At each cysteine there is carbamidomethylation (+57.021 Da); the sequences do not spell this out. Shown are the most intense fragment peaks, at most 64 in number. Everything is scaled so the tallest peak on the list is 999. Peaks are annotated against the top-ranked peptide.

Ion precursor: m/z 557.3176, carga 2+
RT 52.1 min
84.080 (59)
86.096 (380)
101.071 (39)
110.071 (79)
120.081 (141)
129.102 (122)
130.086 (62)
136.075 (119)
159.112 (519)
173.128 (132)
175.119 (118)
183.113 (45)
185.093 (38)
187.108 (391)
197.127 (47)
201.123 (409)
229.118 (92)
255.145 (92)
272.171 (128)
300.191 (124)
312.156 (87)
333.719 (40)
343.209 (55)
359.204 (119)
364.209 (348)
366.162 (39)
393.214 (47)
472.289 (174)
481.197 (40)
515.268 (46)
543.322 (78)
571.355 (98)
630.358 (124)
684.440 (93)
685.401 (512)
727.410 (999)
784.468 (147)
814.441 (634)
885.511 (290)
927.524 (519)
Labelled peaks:
mz,ion
86.096,L/I immonium
159.112,a2
173.128,internal-LS-CO
175.119,y1
183.113,internal-LS-H2O
185.093,internal-SP
187.108,b2
201.123,internal-LS
255.145,y2-NH3
272.171,y2
300.191,b3
343.209,y3
364.209,y7(2+)
543.322,y5
630.358,y6
727.410,y7
814.441,y8
927.524,y9
Candidate sequences:
1. SVLSPSSLAPR: confident, 99%
Mods: none
Calculated monoisotopic mass: 1112.6190 Da
Error: +1.5 ppm
Bond coverage: 8 of 10
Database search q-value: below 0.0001
Source protein: Heavy metal translocating P-type ATPase subfamily protein (TGME49_201150, S8F6K7)
Neutral mass: 1112.621 Da
Stretches of unproven order: S1-V2, S7-L8

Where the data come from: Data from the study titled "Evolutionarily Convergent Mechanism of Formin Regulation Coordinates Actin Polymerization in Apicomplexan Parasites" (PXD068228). The specimen is from Toxoplasma gondii ME49. Sample conditions: strain: ME49; extract: in-gel tryptic digest. Cleaved with trypsin. Analysis was carried out on Orbitrap Eclipse.